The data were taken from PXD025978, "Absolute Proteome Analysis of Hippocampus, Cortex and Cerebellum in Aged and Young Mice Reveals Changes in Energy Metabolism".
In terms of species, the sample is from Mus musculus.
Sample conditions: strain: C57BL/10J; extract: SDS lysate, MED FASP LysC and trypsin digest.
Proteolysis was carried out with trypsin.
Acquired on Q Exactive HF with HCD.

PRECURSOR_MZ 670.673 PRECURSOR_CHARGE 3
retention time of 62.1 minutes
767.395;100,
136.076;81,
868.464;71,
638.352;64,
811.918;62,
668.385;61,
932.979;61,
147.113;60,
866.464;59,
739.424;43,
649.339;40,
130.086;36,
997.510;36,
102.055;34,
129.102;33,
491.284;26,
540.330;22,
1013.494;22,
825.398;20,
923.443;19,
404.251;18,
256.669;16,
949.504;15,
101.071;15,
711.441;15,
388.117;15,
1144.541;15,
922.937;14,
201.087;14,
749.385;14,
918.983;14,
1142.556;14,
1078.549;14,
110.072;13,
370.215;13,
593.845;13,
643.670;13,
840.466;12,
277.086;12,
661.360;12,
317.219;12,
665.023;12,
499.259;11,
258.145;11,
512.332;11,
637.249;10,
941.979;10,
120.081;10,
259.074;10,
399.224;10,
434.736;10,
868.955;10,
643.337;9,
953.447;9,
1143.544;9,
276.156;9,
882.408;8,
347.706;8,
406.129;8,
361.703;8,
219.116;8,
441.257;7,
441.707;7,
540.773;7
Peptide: GLRNVQAEEM[Oxidation]VEFSSGLK
Match probability: 0.99
Modifications: oxidation on M10
Elemental formula: C85H140N24O30S
Matched intensity: 67%
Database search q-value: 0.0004
Protein: ATP synthase F(1) complex subunit alpha, mitochondrial (Atp5f1a, Q03265)
Position in protein: 86-103
Peptide ends: one end was not made by the enzyme
What each peak is: 767.40 is y7 | 868.46 is b8 | 638.35 is y6 | 668.39 is b6 | 147.11 is y1 | 866.46 is y8 | 739.42 is b7 | 649.34 is p-CH4SO+++ | 130.09 is y1-NH3 | 997.51 is b9 | 102.06 is imm(E) | 129.10 is y1-H2O | 491.28 is y5 | 540.33 is b5 | 1013.49 is y9 | 923.44 is b17-H2O++ | 404.25 is y4 | 949.50 is y9-CH4SO | 101.07 is imm(Q) | 388.12 is internal EEM[Oxidation]-H2O | 1144.54 is b10 | 201.09 is internal AE | 749.39 is y7-H2O | 1078.55 is y10-CH4SO | 370.22 is b7++ | 840.47 is a8 | 277.09 is internal EM[Oxidation] | 317.22 is y3 | 499.26 is b9++ | 258.15 is internal SGL | 512.33 is a5 | 120.08 is imm(F) | 259.07 is internal EM[Oxidation]-H2O | 434.74 is b8++ | 406.13 is internal EEM[Oxidation] | 361.70 is b7-NH3++ | 441.26 is b4